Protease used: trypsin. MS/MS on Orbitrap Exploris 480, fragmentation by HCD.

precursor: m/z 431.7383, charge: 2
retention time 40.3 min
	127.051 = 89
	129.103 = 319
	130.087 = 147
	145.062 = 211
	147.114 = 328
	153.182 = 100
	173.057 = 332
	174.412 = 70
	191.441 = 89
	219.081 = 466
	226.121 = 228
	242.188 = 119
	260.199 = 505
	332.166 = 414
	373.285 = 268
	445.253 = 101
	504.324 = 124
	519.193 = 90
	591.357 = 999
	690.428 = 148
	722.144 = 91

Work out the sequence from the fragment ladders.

Converting the precursor at m/z 431.7383 (2+) to neutral mass gives 861.462 Da.

y ladder, read from the C-terminal end, beginning with water plus a proton (19.018):
y1 147.114: +128.096 = K
y2 260.199: +113.085 = L/I
y3 373.285: +113.086 = L/I
y4 504.324: +131.039 = M
y5 591.357: +87.033 = S
y6 690.428: +99.071 = V
Last y -> MH+ (whole peptide): 172.04 = a gap that could be D + G

Sequence with mass gaps: <172.04>VSMLLK. I and L are not distinguished.

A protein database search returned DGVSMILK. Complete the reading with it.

Gap 172.04 -> DG (172.048)
Whole peptide: calculated 861.463 Da, measured 861.462.

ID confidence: 99%
Peak assignments:
mz,ion
591.357,y5
260.199,y2
219.081,internal SM
332.166,internal SMI
173.057,b2
147.114,y1
129.103,y1-18
373.285,y3
145.062,a2
690.428,y6
130.087,y1-17
504.324,y4
242.188,y2-18
445.253,internal SMIL